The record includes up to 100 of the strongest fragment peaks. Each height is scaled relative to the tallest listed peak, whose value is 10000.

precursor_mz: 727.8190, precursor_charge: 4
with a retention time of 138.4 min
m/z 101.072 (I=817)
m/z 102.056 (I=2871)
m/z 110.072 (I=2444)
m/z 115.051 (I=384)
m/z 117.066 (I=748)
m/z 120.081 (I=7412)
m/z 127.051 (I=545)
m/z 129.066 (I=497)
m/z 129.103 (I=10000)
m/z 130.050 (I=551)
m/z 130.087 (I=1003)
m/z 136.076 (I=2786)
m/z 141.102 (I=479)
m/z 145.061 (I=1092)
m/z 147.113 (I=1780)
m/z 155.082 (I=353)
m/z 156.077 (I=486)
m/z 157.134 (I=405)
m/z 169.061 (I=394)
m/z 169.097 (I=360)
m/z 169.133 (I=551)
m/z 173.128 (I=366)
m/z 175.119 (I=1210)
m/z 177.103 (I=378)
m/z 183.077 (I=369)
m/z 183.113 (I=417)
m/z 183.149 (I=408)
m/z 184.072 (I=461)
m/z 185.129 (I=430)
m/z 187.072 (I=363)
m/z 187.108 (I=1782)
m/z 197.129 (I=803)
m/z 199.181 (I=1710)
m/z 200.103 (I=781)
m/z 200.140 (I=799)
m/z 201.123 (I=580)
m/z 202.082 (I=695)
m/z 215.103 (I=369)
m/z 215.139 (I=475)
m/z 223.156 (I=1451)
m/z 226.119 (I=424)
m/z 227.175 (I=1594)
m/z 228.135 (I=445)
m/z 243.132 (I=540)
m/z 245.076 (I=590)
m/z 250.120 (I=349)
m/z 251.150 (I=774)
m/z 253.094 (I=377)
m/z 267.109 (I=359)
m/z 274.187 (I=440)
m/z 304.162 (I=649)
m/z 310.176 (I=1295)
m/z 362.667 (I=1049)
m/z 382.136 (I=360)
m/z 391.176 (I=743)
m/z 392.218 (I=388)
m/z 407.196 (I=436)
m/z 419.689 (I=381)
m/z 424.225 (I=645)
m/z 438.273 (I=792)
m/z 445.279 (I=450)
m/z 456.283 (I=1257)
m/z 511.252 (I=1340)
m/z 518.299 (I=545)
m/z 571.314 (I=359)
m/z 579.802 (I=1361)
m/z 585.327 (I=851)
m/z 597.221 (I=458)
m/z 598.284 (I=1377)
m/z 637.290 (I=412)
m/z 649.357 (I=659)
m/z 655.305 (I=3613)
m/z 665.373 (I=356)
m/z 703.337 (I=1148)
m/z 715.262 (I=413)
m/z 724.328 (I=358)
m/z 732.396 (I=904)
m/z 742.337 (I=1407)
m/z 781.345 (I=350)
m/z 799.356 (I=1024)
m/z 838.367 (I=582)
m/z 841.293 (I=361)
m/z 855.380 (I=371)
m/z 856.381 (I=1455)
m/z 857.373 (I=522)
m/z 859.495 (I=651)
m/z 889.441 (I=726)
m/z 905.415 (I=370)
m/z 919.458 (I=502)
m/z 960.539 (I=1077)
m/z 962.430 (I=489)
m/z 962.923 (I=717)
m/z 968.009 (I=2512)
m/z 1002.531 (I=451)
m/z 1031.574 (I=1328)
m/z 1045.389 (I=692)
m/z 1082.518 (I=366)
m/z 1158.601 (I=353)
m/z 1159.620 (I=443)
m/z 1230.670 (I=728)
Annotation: 129.10 is y1-18, 120.08 is F immonium, 655.31 is y6, 102.06 is E immonium, 136.08 is Y immonium, 110.07 is H immonium, 187.11 is a2, 147.11 is y1, 856.38 is y9, 742.34 is y7, 598.28 is y5, 511.25 is y4, 310.18 is y2, 456.28 is b4, 145.06 is int(GS), 362.67 is y7-18^2+, 799.36 is y8, 130.09 is y1-17, 732.40 is b6, 585.33 is b5, 438.27 is b4-18, 117.07 is int(GS-28), 391.18 is y8-18^2+, 202.08 is int(SN), 424.23 is y3, 245.08 is int(ED), 838.37 is y9-18, 127.05 is int(GS-18), 518.30 is int(KLEF), 919.46 is b8-17, 962.43 is b17^2+, 184.07 is int(SN-18), 407.20 is y3-17, 637.29 is y6-18, 169.06 is int(EG-18), 115.05 is int(GG), 419.69 is y9-18^2+, 253.09 is int(DH), 215.10 is b2, 187.07 is int(EG), 382.14 is int(EDH), 267.11 is int(HE), 724.33 is y7-18, 781.35 is y8-18
Possible identities:
* DVKLEFFGFEDHETGGDEGGSGSSNYK, probability 99%
Formula: C126H178N32O48; Monoisotopic mass: 2907.2471 Da; Precursor mass error: -0.1 ppm; Bonds covered: 14 of 26; Measured neutral mass: 2907.247 Da; Stretches of unproven order: D1-V2, K3-L4, F7-D17

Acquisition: Taxon: Homo sapiens. Digested with trypsin. How were the ions fragmented? By HCD.